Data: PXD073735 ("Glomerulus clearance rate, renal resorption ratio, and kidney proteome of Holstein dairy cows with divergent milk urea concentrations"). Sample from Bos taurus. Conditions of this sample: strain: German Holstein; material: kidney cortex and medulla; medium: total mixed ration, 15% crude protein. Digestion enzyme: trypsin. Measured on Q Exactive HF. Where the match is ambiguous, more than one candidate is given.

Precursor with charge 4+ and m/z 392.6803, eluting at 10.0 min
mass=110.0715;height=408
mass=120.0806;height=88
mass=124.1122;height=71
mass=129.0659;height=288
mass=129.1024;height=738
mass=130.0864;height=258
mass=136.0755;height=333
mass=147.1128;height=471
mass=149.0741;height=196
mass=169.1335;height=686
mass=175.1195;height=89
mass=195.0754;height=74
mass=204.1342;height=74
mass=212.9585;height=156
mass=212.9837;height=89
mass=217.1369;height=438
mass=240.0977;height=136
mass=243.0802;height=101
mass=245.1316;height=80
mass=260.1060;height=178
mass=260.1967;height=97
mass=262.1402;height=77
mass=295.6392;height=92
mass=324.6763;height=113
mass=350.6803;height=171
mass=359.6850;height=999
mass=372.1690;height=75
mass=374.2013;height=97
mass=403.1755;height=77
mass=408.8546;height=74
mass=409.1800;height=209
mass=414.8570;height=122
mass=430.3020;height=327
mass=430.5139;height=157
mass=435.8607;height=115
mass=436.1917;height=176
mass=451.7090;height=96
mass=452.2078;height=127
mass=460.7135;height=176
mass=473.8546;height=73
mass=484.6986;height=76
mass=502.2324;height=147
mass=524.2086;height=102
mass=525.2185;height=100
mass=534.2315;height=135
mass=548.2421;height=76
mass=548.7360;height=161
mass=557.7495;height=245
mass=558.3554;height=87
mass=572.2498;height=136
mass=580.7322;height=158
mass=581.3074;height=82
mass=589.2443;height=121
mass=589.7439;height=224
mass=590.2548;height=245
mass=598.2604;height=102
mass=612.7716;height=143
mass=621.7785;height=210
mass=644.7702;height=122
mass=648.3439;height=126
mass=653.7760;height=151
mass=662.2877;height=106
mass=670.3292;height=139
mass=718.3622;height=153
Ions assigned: 110.0715: imm H; 129.1024: y1-H2O; 130.0864: y1-NH3; 136.0755: imm Y; 147.1128: y1; 217.1369: a2; 245.1316: b2; 260.1060: int(MQ); 262.1402: y2; 350.6803: y5-H2O++; 359.6850: y5++; 436.1917: b10+++; 451.7090: y7-H2O++; 460.7135: y7++; 502.2324: y8-CH4SO++; 534.2315: y8++; 572.2498: b9++; 581.3074: y4; 589.7439: y9-NH3++; 598.2604: y9++; 662.2877: y10++; 718.3622: y5
Interpretation: IMQQM[Oxidation]SDHRYDK (prob. 0.99)
Molecular formula: C64H102N20O22S2 | Explained intensity: 48% | Bond coverage: 9 of 11 | Taxon: Bos taurus | Precursor neutral mass: 1566.692 Da